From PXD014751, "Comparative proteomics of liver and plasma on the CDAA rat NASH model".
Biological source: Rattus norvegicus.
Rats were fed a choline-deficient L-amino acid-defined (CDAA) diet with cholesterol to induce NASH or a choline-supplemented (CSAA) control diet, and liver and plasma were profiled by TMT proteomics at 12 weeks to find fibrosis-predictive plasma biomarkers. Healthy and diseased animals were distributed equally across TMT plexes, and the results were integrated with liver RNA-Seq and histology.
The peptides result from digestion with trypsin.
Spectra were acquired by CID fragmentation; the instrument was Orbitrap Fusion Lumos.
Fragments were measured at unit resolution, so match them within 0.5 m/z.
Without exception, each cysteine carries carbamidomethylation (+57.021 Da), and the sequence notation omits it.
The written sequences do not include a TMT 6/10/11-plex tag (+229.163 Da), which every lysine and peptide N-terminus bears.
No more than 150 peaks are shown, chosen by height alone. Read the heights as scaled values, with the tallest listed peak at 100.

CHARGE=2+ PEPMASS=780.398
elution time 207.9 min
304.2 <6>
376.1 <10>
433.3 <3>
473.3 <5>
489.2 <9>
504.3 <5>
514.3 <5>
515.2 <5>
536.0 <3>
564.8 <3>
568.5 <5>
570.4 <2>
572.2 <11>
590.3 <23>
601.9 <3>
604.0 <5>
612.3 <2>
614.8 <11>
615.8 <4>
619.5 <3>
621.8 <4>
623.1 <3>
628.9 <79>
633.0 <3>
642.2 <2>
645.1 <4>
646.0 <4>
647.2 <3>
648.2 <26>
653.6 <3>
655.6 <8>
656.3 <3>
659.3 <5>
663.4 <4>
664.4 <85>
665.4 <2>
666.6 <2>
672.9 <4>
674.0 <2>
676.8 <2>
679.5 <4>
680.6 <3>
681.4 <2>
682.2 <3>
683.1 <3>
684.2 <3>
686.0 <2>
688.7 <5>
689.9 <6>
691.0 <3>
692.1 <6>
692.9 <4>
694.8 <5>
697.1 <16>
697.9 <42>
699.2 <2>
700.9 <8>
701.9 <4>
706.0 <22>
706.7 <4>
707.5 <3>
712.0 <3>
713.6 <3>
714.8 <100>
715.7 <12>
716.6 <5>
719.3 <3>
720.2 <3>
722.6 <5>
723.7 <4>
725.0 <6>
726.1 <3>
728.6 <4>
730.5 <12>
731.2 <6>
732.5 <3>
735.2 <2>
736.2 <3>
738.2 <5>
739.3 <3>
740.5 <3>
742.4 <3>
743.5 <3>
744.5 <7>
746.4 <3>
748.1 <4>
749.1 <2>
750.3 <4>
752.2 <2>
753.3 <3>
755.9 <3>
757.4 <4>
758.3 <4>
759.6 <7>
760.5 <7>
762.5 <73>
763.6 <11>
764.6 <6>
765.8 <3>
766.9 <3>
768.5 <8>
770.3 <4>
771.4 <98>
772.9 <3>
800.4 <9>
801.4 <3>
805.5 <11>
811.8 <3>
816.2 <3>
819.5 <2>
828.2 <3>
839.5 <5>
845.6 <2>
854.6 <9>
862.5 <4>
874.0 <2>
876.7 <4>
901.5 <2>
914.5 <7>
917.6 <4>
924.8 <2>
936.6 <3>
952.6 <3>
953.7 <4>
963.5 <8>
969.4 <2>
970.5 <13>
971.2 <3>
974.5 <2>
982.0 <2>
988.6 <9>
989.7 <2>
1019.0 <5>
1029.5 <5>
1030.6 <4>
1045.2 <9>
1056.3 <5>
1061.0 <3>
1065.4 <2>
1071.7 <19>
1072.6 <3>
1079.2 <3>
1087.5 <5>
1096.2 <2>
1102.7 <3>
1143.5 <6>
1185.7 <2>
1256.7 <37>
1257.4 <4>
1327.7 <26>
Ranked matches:
  NMDPLNDNIATL (prob. 0.99)
PTMs: only the fixed ones
Molecular formula: C63[13C]4H111N16[15N]O23S
Calculated mass: 1558.7864 Da
Matched intensity: 21%
Bond coverage: 7 of 11
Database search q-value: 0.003
Species: Rattus norvegicus
Termini: one end was not made by the enzyme
Interpreted peaks: 771.4 precursor-H2O++ | 1256.7 b9 | 1327.7 b10 | 590.3 b3 | 970.5 y9 | 572.2 b3-H2O | 800.4 b5 | 914.5 b6 | 1143.5 b8 | 304.2 y3 | 1029.5 b7 | 659.3 a4 | 514.3 y5-NH3 | 1030.6 b7 13C | 801.4 b5 13C | 742.4 y7-H2O